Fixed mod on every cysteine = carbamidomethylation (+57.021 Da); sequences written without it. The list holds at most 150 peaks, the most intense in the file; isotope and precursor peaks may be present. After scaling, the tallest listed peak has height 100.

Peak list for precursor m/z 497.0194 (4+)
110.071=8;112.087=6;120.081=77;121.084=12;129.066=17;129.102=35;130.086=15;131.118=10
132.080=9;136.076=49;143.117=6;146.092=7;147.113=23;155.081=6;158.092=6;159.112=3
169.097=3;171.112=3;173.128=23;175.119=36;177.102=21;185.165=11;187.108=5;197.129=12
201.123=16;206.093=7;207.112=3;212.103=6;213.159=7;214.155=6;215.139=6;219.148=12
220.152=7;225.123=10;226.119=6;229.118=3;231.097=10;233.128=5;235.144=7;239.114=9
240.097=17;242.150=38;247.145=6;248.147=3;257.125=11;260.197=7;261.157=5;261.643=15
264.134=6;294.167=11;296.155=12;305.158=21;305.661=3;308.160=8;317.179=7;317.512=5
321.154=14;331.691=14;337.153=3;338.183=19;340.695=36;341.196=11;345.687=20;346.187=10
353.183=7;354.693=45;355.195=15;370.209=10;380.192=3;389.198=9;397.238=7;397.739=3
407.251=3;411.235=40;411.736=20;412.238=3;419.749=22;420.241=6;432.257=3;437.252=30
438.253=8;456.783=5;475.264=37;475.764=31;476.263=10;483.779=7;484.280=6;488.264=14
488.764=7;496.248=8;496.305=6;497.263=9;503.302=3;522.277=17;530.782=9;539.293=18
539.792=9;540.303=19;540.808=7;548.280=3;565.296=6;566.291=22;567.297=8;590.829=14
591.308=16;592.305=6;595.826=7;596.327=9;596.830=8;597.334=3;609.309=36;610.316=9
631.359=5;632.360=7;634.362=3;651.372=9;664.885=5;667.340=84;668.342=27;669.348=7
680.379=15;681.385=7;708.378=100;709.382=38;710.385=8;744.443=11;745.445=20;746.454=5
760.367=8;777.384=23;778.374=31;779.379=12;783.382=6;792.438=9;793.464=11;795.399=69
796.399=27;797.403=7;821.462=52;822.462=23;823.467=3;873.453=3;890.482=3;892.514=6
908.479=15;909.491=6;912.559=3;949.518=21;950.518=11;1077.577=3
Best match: RHLDSVLQQLQTEVYR [99%]
Mods: none; Molecular formula: C86H141N27O27; Calculated mass: 1984.0490 Da; Error: -0.3 ppm; Share of listed intensity explained: 63%; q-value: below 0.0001; Protein match: Insulin-like growth factor-binding protein 6 (IGFBP6, P24592); Protein positions: 165-180; Neutral mass: 1984.048 Da; Stretches of unproven order: R1-H2
Ion assignments:
110.071 → imm. H
112.087 → imm. R-NH3
136.076 → imm. Y
158.092 → y_1-NH3
159.112 → internal SV-CO
169.097 → internal SV-H2O
175.119 → y_1
185.165 → internal VL-CO
187.108 → internal SV
201.123 → internal LD-CO
213.159 → internal VL
214.155 → internal LQ-CO
229.118 → internal LD
231.097 → internal TE
242.150 → internal LQ
257.125 → internal QQ
261.643 → b_4 2+
294.167 → b_2
296.155 → b_5-H2O 2+
305.158 → b_5 2+
305.661 → b_5 2+ 13C
317.179 → b_8 3+
317.512 → b_8 3+ 13C
321.154 → y_2-NH3
338.183 → y_2
345.687 → b_6-H2O 2+
346.187 → b_6-H2O 2+ 13C
354.693 → b_6 2+
355.195 → b_6 2+ 13C
370.209 → internal LQQ
389.198 → y_6-H2O 2+
407.251 → b_3
411.235 → b_7 2+
411.736 → b_7 2+ 13C
412.238 → b_7 2+ 13C2
437.252 → y_3
438.253 → y_3 13C
475.264 → b_8 2+
475.764 → b_8 2+ 13C
476.263 → b_8 2+ 13C2
522.277 → b_4
530.782 → b_9-NH3 2+
539.293 → b_9 2+
539.792 → b_9 2+ 13C
548.280 → y_4-H2O
566.291 → y_4
567.297 → y_4 13C
609.309 → b_5
610.316 → b_5 13C
667.340 → y_5
668.342 → y_5 13C
669.348 → y_5 13C2
680.379 → a_6
681.385 → a_6 13C
708.378 → b_6
709.382 → b_6 13C
710.385 → b_6 13C2
777.384 → y_6-H2O
778.374 → y_6-NH3
779.379 → y_6-NH3 13C
793.464 → a_7
795.399 → y_6
796.399 → y_6 13C
797.403 → y_6 13C2
821.462 → b_7
822.462 → b_7 13C
823.467 → b_7 13C2
908.479 → y_7
949.518 → b_8
950.518 → b_8 13C
1077.577 → b_9

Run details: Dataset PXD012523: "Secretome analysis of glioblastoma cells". Organism(s): Homo sapiens. Conditions of this sample: strain: LN308 glioblastoma cell line; material: conditioned medium (secretome); medium: serum-free DMEM; extract: ethanol-precipitated proteins, tryptic digest. Proteins were subjected to digestion with trypsin. How were the spectra acquired? On Q Exactive, using HCD.